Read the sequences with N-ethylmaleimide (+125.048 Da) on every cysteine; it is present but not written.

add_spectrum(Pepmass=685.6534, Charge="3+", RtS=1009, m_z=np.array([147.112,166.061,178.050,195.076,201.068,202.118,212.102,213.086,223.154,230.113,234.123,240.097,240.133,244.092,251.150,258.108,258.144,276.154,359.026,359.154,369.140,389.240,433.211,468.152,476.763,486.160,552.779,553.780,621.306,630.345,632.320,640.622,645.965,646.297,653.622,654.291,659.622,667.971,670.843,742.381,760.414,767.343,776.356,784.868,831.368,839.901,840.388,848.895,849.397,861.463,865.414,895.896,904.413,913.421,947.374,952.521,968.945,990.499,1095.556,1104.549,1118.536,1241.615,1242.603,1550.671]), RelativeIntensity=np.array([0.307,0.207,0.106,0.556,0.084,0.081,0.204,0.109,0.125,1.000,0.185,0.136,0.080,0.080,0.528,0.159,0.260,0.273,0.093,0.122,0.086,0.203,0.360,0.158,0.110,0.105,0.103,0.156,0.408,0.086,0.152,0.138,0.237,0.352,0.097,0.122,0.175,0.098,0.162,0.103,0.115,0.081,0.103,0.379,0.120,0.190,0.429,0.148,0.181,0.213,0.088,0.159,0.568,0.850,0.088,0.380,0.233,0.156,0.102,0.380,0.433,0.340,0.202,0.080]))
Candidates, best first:
#1 TQEQCVHNETKNELEK	99%
Molecular formula: C84H135N25O33S | Theoretical neutral mass: 2053.9375 Da | Error: +0.4 ppm | Bond coverage: 13 of 15 | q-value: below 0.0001 | Measured neutral mass: 2053.938 Da | Stretches of unproven order: T1-Q2, N12-E13
Peak identities:
* 147.11 = y1+
* 202.12 = a2+
* 212.10 = b2-H2O+
* 213.09 = b2-NH3+
* 230.11 = b2+
* 240.10 = int. QE-H2O
* 244.09 = int. NE
* 258.11 = int. QE
* 258.14 = y2-H2O+
* 276.15 = y2+
* 359.15 = b3+
* 389.24 = y3+
* 468.15 = int. EQC-H2O
* 486.16 = int. EQC
* 552.78 = y9++
* 621.31 = y10++
* 632.32 = y5+
* 670.84 = y11++
* 760.41 = y6+
* 776.36 = y12-NH3++
* 784.87 = y12++
* 839.90 = y13-H2O++
* 840.39 = y13-NH3++
* 848.90 = y13++
* 849.40 = y13++ 13C
* 861.46 = y7+
* 904.41 = y14-H2O++
* 913.42 = y14++
* 968.95 = y15-NH3++
* 990.50 = y8+
* 1104.55 = y9+
* 1241.62 = y10+

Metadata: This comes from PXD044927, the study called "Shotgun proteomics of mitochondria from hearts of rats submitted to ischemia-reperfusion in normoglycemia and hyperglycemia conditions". Organism of origin: Rattus norvegicus. Conditions of this sample: material: cardiac mitochondria; treatment: ex vivo ischemia-reperfusion; medium: hyperglycemic Krebs-Henseleit buffer. The proteins had been digested by trypsin. Data were collected on Q Exactive HF.